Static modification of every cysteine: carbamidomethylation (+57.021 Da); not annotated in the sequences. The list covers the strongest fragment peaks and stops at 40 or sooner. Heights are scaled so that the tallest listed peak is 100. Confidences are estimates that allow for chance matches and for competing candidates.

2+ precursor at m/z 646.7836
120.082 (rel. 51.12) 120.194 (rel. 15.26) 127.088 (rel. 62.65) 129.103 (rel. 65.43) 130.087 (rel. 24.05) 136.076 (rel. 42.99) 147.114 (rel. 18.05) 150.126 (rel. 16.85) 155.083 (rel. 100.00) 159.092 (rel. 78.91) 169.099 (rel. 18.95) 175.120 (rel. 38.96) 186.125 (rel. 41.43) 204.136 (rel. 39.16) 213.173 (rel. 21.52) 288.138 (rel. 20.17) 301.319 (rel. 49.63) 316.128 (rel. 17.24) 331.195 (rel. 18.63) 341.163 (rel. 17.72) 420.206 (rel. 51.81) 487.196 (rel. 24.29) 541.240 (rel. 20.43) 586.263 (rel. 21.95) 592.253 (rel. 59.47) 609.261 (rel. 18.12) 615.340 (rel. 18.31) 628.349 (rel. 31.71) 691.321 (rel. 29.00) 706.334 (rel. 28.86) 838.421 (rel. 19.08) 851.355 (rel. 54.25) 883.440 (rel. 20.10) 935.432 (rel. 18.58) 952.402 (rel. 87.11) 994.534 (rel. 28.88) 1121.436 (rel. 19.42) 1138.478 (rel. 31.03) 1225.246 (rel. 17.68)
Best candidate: GPWTCVGDMNR
Reliability: high
Mods: only the fixed ones
Elemental formula: C53H81N17O17S2
Precursor mass error: +6.9 ppm
Matched intensity: 48%
Bonds covered: 7 of 10
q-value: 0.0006
Protein: Deoxyribonuclease-2-alpha (DNASE2, O00115)
Protein positions: 304-314
Explained peaks:
120.082 (rel. 51.12) [?] 120.194 (rel. 15.26) [?] 127.088 (rel. 62.65) [a2] 129.103 (rel. 65.43) [?] 130.087 (rel. 24.05) [?] 136.076 (rel. 42.99) [?] 147.114 (rel. 18.05) [?] 150.126 (rel. 16.85) [?] 155.083 (rel. 100.00) [b2] 159.092 (rel. 78.91) [Imm-W] 169.099 (rel. 18.95) [?] 175.120 (rel. 38.96) [y1] 186.125 (rel. 41.43) [?] 204.136 (rel. 39.16) [?] 213.173 (rel. 21.52) [?] 288.138 (rel. 20.17) [internal-WT] 301.319 (rel. 49.63) [?] 316.128 (rel. 17.24) [?] 331.195 (rel. 18.63) [?] 341.163 (rel. 17.72) [b3] 420.206 (rel. 51.81) [y3] 487.196 (rel. 24.29) [?] 541.240 (rel. 20.43) [?] 586.263 (rel. 21.95) [?] 592.253 (rel. 59.47) [y5] 609.261 (rel. 18.12) [y10-H2O++] 615.340 (rel. 18.31) [?] 628.349 (rel. 31.71) [?] 691.321 (rel. 29.00) [y6] 706.334 (rel. 28.86) [?] 838.421 (rel. 19.08) [?] 851.355 (rel. 54.25) [y7] 883.440 (rel. 20.10) [?] 935.432 (rel. 18.58) [?] 952.402 (rel. 87.11) [y8] 994.534 (rel. 28.88) [?] 1121.436 (rel. 19.42) [?] 1138.478 (rel. 31.03) [y9] 1225.246 (rel. 17.68) [?]

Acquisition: The sample was obtained from Homo sapiens. The sample: material: explant culture medium; clinical group: normal (Collins grade 0-1); treatment: no treatment; time: pooled medium days 3-21; medium: low-glucose phenol red-free DMEM. Protease: trypsin. Instrument: Q Exactive HF-X; fragmentation: HCD.